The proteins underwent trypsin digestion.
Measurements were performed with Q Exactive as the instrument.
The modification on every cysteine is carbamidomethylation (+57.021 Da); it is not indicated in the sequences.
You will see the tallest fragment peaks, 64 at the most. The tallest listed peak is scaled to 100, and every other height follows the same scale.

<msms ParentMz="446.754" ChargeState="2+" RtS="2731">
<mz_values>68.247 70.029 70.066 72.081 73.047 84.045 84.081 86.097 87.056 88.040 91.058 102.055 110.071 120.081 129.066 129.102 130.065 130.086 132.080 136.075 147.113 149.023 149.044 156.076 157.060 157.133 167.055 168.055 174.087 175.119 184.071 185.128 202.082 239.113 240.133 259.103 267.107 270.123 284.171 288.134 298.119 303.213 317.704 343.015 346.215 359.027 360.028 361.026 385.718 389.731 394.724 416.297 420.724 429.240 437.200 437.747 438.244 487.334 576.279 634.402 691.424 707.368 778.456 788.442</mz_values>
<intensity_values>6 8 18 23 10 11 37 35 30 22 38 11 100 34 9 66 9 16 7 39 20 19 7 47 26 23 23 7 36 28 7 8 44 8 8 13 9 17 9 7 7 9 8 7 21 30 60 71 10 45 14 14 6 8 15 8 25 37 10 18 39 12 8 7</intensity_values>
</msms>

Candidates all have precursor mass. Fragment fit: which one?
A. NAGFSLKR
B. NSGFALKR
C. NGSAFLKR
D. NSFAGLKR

It's B: NSGFALKR.

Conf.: 99%
Interpreted peaks:
* 175.119 = y1
* 303.213 = y2
* 416.297 = y3
* 487.334 = y4
* 634.402 = y5
* 317.704 = y5++
* 691.424 = y6
* 346.215 = y6++
* 778.456 = y7
* 389.731 = y7++
* 202.082 = b2
* 259.103 = b3
* 184.071 = b2-H2O
* 87.056 = a1
* 174.087 = a2
* 437.747 = precursor-H2O++
* 438.244 = precursor-NH3++
* 84.081 = K-NH3 immonium
* 86.097 = L/I immonium
* 120.081 = F immonium